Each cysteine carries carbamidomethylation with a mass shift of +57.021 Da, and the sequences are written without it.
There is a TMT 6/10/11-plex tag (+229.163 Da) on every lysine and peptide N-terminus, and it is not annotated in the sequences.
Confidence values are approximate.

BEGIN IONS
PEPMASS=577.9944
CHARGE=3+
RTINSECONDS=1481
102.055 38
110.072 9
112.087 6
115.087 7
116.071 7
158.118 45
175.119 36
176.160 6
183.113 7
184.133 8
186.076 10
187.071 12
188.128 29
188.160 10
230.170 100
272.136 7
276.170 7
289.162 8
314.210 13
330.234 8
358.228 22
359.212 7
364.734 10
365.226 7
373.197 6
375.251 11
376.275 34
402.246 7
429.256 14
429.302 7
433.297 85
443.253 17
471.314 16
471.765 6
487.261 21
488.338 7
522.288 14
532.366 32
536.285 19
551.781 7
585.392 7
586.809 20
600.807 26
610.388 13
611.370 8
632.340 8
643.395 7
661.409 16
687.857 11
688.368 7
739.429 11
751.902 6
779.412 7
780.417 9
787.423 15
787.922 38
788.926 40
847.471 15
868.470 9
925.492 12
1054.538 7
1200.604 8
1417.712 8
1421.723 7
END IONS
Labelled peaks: tag ion = 230.17; y2 = 433.30; imm. E = 102.06; y1 = 376.28; y3 = 532.37; b8++ = 600.81; b1 = 358.23; b7++ = 536.29; b5++ = 443.25; b2 = 471.31; y4 = 661.41; y6 = 847.47; b3-NH3 = 610.39; b3++ = 314.21; b6-NH3 = 925.49; b4-NH3 = 739.43; b5-NH3 = 868.47; a1 = 330.23; b8 = 1200.60; b7-NH3 = 1054.54; y4-H2O = 643.40; imm. R-NH3 = 112.09; b6++ = 471.77
Suggested sequence: QLREEGEEVGK - very high
Modifications: only the fixed ones
Calculated monoisotopic mass: 1730.9569 Da
Matched intensity: 50%
Protein: Coiled-coil domain-containing protein 12 (Ccdc12, Q8R344)
Neutral mass: 1730.961 Da

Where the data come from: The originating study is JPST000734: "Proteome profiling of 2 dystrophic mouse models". Organism(s): Mus musculus. Conditions of this sample: strain: C57BL/6 background; material: tibialis anterior muscle; health: mixed: healthy and Duchenne muscular dystrophy models; multiplexed genotypes: wild type, mdx, mdx52 (3 mice each); fraction: IEF fraction 52. Digestion protease: trypsin. Measured on Q Exactive (HCD).